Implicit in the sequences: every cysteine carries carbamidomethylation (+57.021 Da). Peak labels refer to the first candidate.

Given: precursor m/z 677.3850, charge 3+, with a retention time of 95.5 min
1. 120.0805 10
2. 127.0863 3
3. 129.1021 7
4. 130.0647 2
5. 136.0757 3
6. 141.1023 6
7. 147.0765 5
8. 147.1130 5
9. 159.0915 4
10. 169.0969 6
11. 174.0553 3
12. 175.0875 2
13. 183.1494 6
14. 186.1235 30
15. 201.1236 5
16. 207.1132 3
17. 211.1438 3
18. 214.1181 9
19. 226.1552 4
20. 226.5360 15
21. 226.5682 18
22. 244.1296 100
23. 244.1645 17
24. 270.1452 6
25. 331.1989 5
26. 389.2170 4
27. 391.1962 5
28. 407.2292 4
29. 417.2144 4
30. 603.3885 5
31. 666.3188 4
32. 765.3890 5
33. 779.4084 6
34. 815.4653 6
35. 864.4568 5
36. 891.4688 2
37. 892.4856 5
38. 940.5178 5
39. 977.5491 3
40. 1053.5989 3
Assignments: 120.0805 -> imm(F), 127.0863 -> b2-NH3^2+, 666.3188 -> y5, 765.3890 -> y6, 864.4568 -> y7, 940.5178 -> b8, 977.5491 -> y8, 1053.5989 -> b9
Sequence: LRDVQISQILVVFTNER
Reliability: probable
Modified residues: none
Monoisotopic mass: 2029.1320 Da
Error: +0.6 ppm
Intensity explained: 11%
Cleavages seen: 5 of 16
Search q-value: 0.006
Protein: Glycosyl transferase family 1 domain-containing protein (CBS1_08505, A0ABX5QTI8)
Protein positions: 28-44
Species: Fervidobacterium changbaicum
Neutral mass: 2029.133 Da

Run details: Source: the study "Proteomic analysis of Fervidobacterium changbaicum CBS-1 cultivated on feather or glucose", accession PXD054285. Derived from Fervidobacterium changbaicum. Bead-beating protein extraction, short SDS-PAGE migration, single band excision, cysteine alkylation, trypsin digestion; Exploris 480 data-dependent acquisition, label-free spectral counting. The sample: strain: CBS-1; genome: CP026721. Digestion protease: trypsin. The mass spectrometer was Orbitrap Exploris 480.